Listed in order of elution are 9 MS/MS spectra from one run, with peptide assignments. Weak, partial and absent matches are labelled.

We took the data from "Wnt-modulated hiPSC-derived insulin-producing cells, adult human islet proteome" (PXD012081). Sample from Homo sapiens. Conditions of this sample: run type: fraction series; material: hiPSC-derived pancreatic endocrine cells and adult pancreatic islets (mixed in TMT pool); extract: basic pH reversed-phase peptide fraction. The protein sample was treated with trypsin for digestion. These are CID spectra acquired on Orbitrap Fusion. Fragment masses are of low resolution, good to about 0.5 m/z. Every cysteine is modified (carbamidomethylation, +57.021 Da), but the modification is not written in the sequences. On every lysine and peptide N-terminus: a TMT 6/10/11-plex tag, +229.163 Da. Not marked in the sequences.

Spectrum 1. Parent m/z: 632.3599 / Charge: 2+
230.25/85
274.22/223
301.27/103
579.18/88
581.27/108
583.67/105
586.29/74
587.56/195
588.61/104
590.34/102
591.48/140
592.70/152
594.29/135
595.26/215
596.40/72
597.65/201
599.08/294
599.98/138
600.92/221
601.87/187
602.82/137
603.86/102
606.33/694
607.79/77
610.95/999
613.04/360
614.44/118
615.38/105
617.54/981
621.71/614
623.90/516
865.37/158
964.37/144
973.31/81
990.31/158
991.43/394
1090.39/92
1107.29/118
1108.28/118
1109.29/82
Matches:
* AVSVSSTEVR 90%
Chemical formula: C50[13C]4H95N14[15N]O19
Mass error: +1.5 ppm
Intensity explained: 6%
Source protein: Immunoglobulin superfamily DCC subclass member 3 (IGDCC3, Q8IVU1)
Residues whose order the peaks leave open: V2-V4, S6-E8, V9-R10
Ions assigned:
m/z 274.22: y2
m/z 591.48: y5
m/z 301.27: b1
m/z 586.29: b4

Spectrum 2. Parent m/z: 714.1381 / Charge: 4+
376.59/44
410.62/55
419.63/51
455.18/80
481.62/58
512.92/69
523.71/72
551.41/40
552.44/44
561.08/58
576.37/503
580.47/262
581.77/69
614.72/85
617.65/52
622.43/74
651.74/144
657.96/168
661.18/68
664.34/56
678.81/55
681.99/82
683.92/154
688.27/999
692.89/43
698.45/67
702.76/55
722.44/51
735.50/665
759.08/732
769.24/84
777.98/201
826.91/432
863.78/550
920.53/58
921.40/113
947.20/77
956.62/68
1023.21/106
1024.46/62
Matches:
* GSKPCHIQAVDPSGPAAAAGM(+15.99)K 99%
Chemical formula: C114[13C]12H208N31[15N]3O36S2
Mass error: -0.4 ppm
Intensity explained: 41%
Source protein: DEP domain-containing mTOR-interacting protein (DEPTOR, Q8TB45)
Residues whose order the peaks leave open: G1-V10, P12-G14, P15-A18
Ions assigned:
m/z 376.59: y1
m/z 523.71: y2
m/z 580.47: y3
m/z 651.74: y4
m/z 481.62: y8^2+
m/z 769.24: b10^2+
m/z 826.91: b11^2+
m/z 947.20: b14^2+
m/z 735.50: b18^3+
m/z 759.08: b19^3+
m/z 777.98: b20^3+

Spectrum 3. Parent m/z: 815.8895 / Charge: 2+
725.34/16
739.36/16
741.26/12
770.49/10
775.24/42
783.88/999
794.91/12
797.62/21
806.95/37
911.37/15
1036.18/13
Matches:
* NSFQCGIM(+15.99)CLR 60%
Ions assigned:
m/z 806.95: precursor-18^2+

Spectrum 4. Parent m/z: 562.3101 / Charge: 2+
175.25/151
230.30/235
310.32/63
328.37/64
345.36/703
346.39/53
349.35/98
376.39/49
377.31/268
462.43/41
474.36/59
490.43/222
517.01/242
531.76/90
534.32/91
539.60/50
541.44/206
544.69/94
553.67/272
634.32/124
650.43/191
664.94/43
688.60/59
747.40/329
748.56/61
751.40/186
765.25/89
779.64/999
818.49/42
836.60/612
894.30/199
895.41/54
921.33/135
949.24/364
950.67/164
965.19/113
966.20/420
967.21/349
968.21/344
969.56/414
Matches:
* FLCEGLR 99%
Chemical formula: C47[13C]4H83N12[15N]O13S
Mass error: -0.2 ppm
Intensity explained: 53%
Source protein: NACHT, LRR and PYD domains-containing protein 2 (NLRP2, Q9NX02)
Residues whose order the peaks leave open: none
Ions assigned:
m/z 175.25: y1
m/z 345.36: y3
m/z 474.36: y4
m/z 634.32: y5
m/z 747.40: y6
m/z 377.31: b1
m/z 490.43: b2
m/z 650.43: b3
m/z 779.64: b4
m/z 836.60: b5
m/z 328.37: y3-17
m/z 818.49: b5-18
m/z 349.35: a1
m/z 462.43: a2
m/z 751.40: a4
m/z 553.67: precursor-18^2+
m/z 748.56: y6 iso1

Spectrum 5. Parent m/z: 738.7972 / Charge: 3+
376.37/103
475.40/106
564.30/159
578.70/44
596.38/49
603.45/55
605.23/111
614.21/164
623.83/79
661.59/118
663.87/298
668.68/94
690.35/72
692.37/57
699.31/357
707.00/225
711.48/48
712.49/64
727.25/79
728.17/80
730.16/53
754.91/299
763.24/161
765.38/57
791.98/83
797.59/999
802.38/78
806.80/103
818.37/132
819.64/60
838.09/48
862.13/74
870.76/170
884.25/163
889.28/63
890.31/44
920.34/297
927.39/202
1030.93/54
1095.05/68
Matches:
* KPTVALSAVAGASQVK 99%
Chemical formula: C91[13C]12H179N22[15N]3O27
Mass error: -0.8 ppm
Intensity explained: 54%
Source protein: GATOR2 complex protein WDR59 (WDR59, Q6PJI9)
Residues whose order the peaks leave open: K1-A8, G11-A12
Ions assigned:
m/z 376.37: y1
m/z 475.40: y2
m/z 603.45: y3
m/z 690.35: y4
m/z 818.37: y6
m/z 614.21: b8^2+
m/z 663.87: b9^2+
m/z 699.31: b10^2+
m/z 763.24: b12^2+
m/z 806.80: b13^2+
m/z 870.76: b14^2+
m/z 920.34: b15^2+
m/z 797.59: b13-18^2+

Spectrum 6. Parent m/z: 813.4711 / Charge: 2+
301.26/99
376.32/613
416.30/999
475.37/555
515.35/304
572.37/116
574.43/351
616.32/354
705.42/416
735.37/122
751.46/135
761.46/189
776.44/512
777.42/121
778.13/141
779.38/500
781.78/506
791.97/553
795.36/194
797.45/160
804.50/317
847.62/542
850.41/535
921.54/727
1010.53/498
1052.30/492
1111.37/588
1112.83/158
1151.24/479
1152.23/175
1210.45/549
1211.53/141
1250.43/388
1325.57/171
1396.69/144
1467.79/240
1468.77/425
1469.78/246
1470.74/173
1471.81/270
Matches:
* ADVTYAAMVVK 99%
Chemical formula: C68[13C]8H126N14[15N]2O20S
Mass error: +0.8 ppm
Intensity explained: 71%
Source protein: Alpha-L-iduronidase (IDUA, P35475)
Residues whose order the peaks leave open: none
Ions assigned:
m/z 376.32: y1
m/z 475.37: y2
m/z 574.43: y3
m/z 705.42: y4
m/z 776.44: y5
m/z 847.62: y6
m/z 1010.53: y7
m/z 1111.37: y8
m/z 1210.45: y9
m/z 1325.57: y10
m/z 301.26: b1
m/z 416.30: b2
m/z 515.35: b3
m/z 616.32: b4
m/z 779.38: b5
m/z 850.41: b6
m/z 921.54: b7
m/z 1052.30: b8
m/z 1250.43: b10
m/z 761.46: b5-18
m/z 751.46: a5
m/z 804.50: precursor-18^2+
m/z 777.42: y5 iso1
m/z 1211.53: y9 iso1

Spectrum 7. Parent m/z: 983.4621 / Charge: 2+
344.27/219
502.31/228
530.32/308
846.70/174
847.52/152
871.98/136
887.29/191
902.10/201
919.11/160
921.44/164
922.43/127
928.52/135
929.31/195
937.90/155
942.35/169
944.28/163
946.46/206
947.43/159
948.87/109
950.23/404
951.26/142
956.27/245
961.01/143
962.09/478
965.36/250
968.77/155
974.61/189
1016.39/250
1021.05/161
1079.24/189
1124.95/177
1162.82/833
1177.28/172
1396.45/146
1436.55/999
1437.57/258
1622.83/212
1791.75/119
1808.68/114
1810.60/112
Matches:
* NWPFLEGCACTPER 90%
Chemical formula: C83[13C]4H129N22[15N]O25S2
Mass error: +1.0 ppm
Intensity explained: 41%
Source protein: Baculoviral IAP repeat-containing protein 5 (BIRC5, O15392)
Residues whose order the peaks leave open: P3-L5, G7-E13
Ions assigned:
m/z 950.23: y8
m/z 1079.24: y9
m/z 1436.55: y12
m/z 1622.83: y13
m/z 344.27: b1
m/z 530.32: b2
m/z 887.29: b5
m/z 1016.39: b6
m/z 1791.75: b13
m/z 502.31: y4 or a2
m/z 974.61: precursor-18^2+
m/z 951.26: y8 iso1
m/z 1437.57: y12 iso1

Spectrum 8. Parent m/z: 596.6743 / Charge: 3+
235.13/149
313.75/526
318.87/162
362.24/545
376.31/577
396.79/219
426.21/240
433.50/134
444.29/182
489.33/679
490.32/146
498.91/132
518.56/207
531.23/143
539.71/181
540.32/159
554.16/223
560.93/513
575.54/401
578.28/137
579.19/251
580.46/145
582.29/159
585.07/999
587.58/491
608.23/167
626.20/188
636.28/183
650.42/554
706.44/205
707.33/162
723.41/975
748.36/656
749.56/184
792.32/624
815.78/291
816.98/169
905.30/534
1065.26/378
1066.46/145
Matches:
* AFCLALCPHLK 99%
Chemical formula: C76[13C]8H136N18[15N]2O18S2
Mass error: +1.0 ppm
Intensity explained: 49%
Source protein: Zinc finger FYVE domain-containing protein 9 (ZFYVE9, O95405)
Residues whose order the peaks leave open: A1-C3, L4-A5
Ions assigned:
m/z 376.31: y1
m/z 489.33: y2
m/z 626.20: y3
m/z 313.75: y3^2+
m/z 723.41: y4
m/z 362.24: y4^2+
m/z 498.91: y6^2+
m/z 608.23: b3
m/z 792.32: b5
m/z 396.79: b5^2+
m/z 905.30: b6
m/z 1065.26: b7
m/z 650.42: b9^2+
m/z 444.29: b6-18^2+
m/z 490.32: y2 iso1

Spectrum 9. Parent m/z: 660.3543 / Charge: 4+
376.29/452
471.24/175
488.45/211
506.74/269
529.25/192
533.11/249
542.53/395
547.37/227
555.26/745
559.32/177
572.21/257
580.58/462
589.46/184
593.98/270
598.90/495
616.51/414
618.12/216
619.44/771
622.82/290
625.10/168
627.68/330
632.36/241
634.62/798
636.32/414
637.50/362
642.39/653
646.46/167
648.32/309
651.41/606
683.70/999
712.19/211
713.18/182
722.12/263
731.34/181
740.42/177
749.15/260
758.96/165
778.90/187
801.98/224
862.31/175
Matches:
* NSGMPPGAAAIAVLPVTLDTPM(+15.99)NR 90%
Chemical formula: C111[13C]4H193N30[15N]O35S2
Mass error: +2.3 ppm
Intensity explained: 33%
Source protein: Dihydropteridine reductase (QDPR, P09417)
Residues whose order the peaks leave open: N1-G3, P5-A10, P15-T17, D19-T20, P21-R24
Ions assigned:
m/z 533.11: y4
m/z 749.15: y6
m/z 862.31: y7
m/z 722.12: y13^2+
m/z 778.90: y14^2+
m/z 488.45: b3
m/z 619.44: b4
m/z 634.62: b12^2+
m/z 683.70: b13^2+
m/z 740.42: b14^2+
m/z 471.24: b3-17 or b8^2+
m/z 731.34: y6-18 or b14-18^2+